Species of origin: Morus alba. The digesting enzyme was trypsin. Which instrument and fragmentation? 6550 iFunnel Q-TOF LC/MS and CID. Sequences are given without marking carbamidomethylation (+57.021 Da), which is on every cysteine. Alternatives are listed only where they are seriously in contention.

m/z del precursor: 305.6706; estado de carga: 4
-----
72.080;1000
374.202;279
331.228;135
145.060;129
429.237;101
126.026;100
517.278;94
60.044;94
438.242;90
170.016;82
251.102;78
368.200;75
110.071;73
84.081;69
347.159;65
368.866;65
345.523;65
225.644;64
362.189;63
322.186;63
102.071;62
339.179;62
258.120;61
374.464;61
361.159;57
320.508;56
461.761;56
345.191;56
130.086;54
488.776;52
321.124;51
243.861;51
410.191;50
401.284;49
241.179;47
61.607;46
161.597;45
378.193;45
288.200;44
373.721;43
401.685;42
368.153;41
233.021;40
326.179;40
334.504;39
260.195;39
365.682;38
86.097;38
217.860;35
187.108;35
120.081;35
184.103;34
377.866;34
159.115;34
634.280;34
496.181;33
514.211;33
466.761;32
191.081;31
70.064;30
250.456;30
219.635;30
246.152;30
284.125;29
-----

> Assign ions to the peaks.
288.20,y2 +LR
401.28,y3 +I
373.72,y6++ +HAH
438.24,y7++ +E
488.78,y8++ +T
326.18,y8+++
517.28,y9++ +G
345.19,y9+++
374.20,y10+++ +S
187.11,b2 +VS
410.19,b8++
429.24,y7-H2O++
159.12,a2
145.06,SG internal
322.19,AHI internal
368.15,TEH internal
60.04,imm. S
72.08,imm. V
86.10,imm. L/I
110.07,imm. H
345.52,y9+++ M+1

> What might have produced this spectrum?
VSGTEHAHILR
Match probability: 0.99
Lower-ranked matches: none close

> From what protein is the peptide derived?
Sucrose synthase (L484_011123, W9QMM2, Morus notabilis), residues 259 to 269.

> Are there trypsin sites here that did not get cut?
Zero missed sites.

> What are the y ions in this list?
y2, y3, y6, y7, y8, y9 and y10.

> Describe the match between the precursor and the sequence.
Theory gives m/z 305.6690; the error is then +5.2 ppm.